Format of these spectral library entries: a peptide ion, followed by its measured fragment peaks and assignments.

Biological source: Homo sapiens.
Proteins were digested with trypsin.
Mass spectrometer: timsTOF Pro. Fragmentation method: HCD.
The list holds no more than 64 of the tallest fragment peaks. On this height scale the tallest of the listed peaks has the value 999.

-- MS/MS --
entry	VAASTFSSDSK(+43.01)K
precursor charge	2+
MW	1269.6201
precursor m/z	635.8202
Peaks
  112.051   291
  115.087   80 (internal-AA-CO)
  120.082   145 (Imm-F)
  127.087   123
  129.067   81
  129.103   121 (y(1)-H2O)
  136.062   215
  143.082   76 (internal-AA)
  143.118   586 (a(2))
  145.953   73
  147.113   137 (y(1))
  152.058   219
  171.113   971 (b(2))
  200.104   138
  212.104   90
  227.433   999
  233.967   72
  242.118   63
  242.151   261 (b(3))
  318.214   78 (y(2))
  436.992   89
  563.761   78
  694.340   211 (y(6))
  798.397   168
  824.384   108 (y(7)-NH3)
  841.426   120
  899.443   122
  914.524   114
  925.427   85 (y(8)-NH3)
  940.514   91
  942.451   100 (y(8))
  986.476   142
  1029.503   117 (y(9))
  1057.529   230
Probability correct: 90%